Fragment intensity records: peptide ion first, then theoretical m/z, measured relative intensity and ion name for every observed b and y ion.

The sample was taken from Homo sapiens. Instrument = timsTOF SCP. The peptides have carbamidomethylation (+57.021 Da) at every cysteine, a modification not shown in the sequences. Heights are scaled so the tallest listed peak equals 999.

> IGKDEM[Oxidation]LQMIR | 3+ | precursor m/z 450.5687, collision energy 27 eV
404.214 : 793 (y6^2),
419.243 : 999 (y3),
543.277 : 760 (b5),
618.807 : 956 (y10^2),
660.386 : 977 (y5),
936.464 : 282 (y7)

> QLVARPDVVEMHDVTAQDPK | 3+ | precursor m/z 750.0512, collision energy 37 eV
242.150 : 304 (b2),
244.129 : 81 (y4^2),
244.166 : 910 (y2),
341.218 : 146 (b3),
359.193 : 203 (y3),
412.255 : 245 (b4),
440.256 : 179 (b8^2),
487.251 : 292 (y4),
489.790 : 257 (b9^2),
505.749 : 492 (y9^2),
554.311 : 283 (b10^2),
558.288 : 116 (y5),
568.357 : 319 (b5),
571.269 : 626 (y10^2),
619.832 : 328 (b11^2),
635.790 : 248 (y11^2),
659.336 : 403 (y6),
685.324 : 242 (y12^2),
688.361 : 283 (b12^2),
734.859 : 262 (y13^2),
745.875 : 456 (b13^2),
758.404 : 343 (y7),
780.436 : 423 (b7),
795.409 : 274 (b14^2),
840.898 : 304 (y15^2),
845.933 : 662 (b15^2),
873.431 : 453 (y8),
879.505 : 319 (b8),
881.451 : 149 (b16^2),
945.481 : 245 (b17^2),
954.468 : 170 (y17^2),
978.573 : 218 (b9),
1002.994 : 999 (b18^2),
1004.002 : 731 (y18^2),
1010.490 : 182 (y9),
1060.544 : 206 (y19^2),
1107.616 : 253 (b10),
1141.531 : 128 (y10),
1238.656 : 125 (b11)

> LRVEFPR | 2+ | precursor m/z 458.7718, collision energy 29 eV
270.192 : 342 (b2),
272.172 : 318 (y2),
369.261 : 162 (b3),
419.240 : 876 (y3),
498.303 : 516 (b4),
548.283 : 498 (y4),
645.372 : 717 (b5),
647.351 : 999 (y5),
742.425 : 201 (b6),
803.452 : 236 (y6)